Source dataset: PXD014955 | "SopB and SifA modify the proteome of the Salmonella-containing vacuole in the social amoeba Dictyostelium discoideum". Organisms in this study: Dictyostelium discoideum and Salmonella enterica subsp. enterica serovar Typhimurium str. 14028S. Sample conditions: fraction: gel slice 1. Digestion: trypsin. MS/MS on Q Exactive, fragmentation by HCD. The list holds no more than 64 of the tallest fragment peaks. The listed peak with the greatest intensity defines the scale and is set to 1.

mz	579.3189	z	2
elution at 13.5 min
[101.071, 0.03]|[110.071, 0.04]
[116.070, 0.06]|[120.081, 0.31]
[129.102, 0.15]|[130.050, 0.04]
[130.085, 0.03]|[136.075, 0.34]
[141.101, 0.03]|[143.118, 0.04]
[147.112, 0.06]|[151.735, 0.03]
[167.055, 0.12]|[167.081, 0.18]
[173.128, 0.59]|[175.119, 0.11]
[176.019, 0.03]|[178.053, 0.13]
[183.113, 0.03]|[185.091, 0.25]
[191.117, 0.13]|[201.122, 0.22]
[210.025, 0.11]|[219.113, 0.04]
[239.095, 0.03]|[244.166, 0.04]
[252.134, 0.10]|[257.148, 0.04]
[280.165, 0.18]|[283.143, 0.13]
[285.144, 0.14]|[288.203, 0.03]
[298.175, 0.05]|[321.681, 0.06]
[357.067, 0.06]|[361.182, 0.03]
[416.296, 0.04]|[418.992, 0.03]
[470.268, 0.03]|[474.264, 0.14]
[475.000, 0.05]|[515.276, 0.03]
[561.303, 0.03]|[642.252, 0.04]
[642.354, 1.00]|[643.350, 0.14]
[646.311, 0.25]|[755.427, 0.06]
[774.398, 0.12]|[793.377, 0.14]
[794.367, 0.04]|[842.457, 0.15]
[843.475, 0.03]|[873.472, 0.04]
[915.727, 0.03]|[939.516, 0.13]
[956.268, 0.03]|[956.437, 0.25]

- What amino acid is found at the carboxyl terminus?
  R, that is, arginine.

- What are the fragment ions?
  642.354 is y5, 120.081 is immonium F, 280.165 is int PSI-H2O, 842.457 is y7, 474.264 is y3, 939.516 is y8, 191.117 is a2, 175.119 is y1, 755.427 is y6, 321.681 is y5++, 298.175 is int PSI, 219.113 is b2, 470.268 is y8++, 288.203 is y2

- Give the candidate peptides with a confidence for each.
  FAPSIPAE[+57.0215]IR (90%)